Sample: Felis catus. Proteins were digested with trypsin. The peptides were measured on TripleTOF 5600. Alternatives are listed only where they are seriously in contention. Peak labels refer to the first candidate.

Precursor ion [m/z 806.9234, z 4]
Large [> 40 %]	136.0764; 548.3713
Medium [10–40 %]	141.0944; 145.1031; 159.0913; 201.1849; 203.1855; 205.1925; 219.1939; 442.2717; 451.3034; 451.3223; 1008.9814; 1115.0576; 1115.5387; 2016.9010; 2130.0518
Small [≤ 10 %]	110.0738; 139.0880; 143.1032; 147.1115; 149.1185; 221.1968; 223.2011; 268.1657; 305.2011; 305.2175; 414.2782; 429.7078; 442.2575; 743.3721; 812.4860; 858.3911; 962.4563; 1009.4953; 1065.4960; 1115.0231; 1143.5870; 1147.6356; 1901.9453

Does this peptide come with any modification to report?
Yes: an iTRAQ 8-plex tag on the N-terminus and an iTRAQ 8-plex tag on K22.

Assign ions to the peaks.
548.3713 (y2), 136.0764 (Y immonium), 2016.9010 (b14), 1008.9814 (b14++), 451.3223 (y1), 2130.0518 (b15), 1115.0576 (b16++), 442.2717 (b1), 159.0913 (W immonium), 442.2575 (y5++), 743.3721 (b3), 110.0738 (H immonium), 812.4860 (y4), 414.2782 (a1), 858.3911 (b4), 429.7078 (b4++), 1065.4960 (b15++), 1901.9453 (b13)

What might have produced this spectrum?
1) (itraq8)-HWDDVETFQARPDDIVIATYPK(itraq8) (secure, 99%)

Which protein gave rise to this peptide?
Sulfotransferase (SULT1E1, A0A1D6VC49), residues 29 to 50.

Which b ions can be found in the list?
b1, b3, b4, b13, b14, b15 and b16.

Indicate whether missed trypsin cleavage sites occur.
No site was missed.

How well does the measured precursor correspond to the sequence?
The theoretical m/z is 806.9264, which gives an error of -3.7 ppm.